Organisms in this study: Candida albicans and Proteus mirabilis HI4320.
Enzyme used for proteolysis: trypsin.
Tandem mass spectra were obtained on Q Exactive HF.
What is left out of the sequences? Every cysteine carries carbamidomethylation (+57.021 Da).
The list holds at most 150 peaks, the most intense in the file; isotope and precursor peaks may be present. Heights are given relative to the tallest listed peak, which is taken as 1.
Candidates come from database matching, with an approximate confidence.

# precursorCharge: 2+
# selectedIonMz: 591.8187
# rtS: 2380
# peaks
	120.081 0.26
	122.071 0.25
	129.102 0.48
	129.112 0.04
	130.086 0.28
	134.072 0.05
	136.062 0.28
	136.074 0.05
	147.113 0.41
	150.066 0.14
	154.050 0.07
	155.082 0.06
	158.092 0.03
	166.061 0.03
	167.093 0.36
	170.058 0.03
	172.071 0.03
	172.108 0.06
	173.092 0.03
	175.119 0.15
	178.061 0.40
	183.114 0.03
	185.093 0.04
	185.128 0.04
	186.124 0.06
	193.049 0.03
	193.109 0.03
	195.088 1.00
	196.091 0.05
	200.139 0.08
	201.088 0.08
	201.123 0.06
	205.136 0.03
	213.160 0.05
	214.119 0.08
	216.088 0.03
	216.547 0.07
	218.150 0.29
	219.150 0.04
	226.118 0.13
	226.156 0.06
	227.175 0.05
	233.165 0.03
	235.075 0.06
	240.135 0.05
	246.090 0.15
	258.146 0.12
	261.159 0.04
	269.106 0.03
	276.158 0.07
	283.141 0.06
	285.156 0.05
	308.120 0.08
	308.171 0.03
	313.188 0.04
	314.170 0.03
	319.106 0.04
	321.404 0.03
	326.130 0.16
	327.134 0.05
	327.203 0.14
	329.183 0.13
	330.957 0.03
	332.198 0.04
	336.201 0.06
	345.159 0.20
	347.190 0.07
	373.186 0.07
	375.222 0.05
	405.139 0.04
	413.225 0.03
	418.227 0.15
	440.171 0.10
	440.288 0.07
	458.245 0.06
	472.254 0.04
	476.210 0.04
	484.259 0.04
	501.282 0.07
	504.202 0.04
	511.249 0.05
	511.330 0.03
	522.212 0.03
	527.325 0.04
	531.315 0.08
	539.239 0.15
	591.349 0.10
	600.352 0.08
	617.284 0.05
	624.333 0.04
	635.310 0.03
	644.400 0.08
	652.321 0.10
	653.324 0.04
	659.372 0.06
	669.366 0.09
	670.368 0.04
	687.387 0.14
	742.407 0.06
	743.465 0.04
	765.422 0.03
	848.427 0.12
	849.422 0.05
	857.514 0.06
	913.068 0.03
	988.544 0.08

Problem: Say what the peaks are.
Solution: 195.09 (b2+), 129.10 (y1-H2O+), 147.11 (y1+), 167.09 (a2+), 218.15 (y2+), 130.09 (y1-NH3+), 345.16 (int MNV), 326.13 (b3+), 539.24 (b5+), 418.23 (y4+), 327.20 (int NVL), 329.18 (y3-H2O+), 652.32 (b6+), 440.17 (b4+), 308.12 (b3-H2O+), 531.32 (y5+), 200.14 (y2-H2O+), 988.54 (y9+), 644.40 (y6+), 347.19 (y3+), 440.29 (int NVLL), 857.51 (y8+), 458.25 (int MNVL), 201.12 (y2-NH3+), 196.09 (b2+ iso1), 327.13 (b3+ iso1), 511.25 (a5+), 743.47 (y7+), 653.32 (b6+ iso1), 624.33 (a6+), 314.17 (int LAE), 765.42 (b7+), 635.31 (b6-NH3+), 522.21 (b5-NH3+)

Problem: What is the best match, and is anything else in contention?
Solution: GHMNVLLAEAK - 99%

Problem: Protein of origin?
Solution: NAD(P) transhydrogenase subunit beta (pntB, B4ETT1, Proteus mirabilis), residues 353 to 363.

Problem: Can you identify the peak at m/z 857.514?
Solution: m/z 857.514 is labelled y8+, which refers to the last 8 residues (NVLLAEAK), charge 1+.

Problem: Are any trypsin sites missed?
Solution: It has none.